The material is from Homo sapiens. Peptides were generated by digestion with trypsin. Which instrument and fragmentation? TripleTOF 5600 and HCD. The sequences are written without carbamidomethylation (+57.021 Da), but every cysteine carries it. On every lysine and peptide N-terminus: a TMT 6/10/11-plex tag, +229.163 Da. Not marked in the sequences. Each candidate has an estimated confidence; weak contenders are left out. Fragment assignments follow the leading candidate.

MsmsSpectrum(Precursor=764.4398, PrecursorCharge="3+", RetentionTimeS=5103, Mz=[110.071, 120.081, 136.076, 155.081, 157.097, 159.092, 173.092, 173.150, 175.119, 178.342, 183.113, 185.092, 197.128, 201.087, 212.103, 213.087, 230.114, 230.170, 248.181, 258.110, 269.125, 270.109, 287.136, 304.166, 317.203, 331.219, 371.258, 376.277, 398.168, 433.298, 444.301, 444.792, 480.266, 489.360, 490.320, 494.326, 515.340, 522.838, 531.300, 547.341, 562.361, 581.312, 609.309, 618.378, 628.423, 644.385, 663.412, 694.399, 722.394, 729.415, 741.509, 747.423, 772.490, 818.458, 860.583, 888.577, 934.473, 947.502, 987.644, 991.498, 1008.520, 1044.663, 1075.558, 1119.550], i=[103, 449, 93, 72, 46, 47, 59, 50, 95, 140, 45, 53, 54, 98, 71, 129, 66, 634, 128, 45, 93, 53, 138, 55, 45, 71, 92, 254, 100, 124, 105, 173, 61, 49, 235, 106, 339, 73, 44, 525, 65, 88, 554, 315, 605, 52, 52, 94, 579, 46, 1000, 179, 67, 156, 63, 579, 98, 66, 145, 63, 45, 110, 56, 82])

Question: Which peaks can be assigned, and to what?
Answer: 376.277 y1 | 433.298 y2 | 490.320 y3 | 547.341 y4 | 618.378 y5 | 747.423 y6 | 818.458 y7 | 947.502 y8 | 1075.558 y10 | 331.219 b1 | 444.301 b2 | 515.340 b3 | 628.423 b4 | 741.509 b5 | 888.577 b6 | 987.644 b7 | 1044.663 b8 | 729.415 y6-H2O | 860.583 a6 | 155.081 int. AT-H2O | 157.097 int. VG | 173.092 int. AT | 201.087 int. AE | 212.103 int. GAT-H2O | 230.114 int. GAT | 258.110 int. GAE | 287.136 int. GATG | 304.166 int. FVG | 120.081 F immonium | 230.170 whole tag

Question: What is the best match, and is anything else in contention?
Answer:
- TLALLFVGATGAEAEAGGGK	99%

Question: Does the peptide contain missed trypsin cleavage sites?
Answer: None were missed.

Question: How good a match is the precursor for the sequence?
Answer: Against the calculated m/z of 764.4386, the error is +1.6 ppm.

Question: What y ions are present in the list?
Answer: y1, y2, y3, y4, y5, y6, y7, y8 and y10.

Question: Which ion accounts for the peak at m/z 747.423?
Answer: You are looking at y6 at m/z 747.423, which corresponds to the last 6 residues (EAGGGK), charge 1+.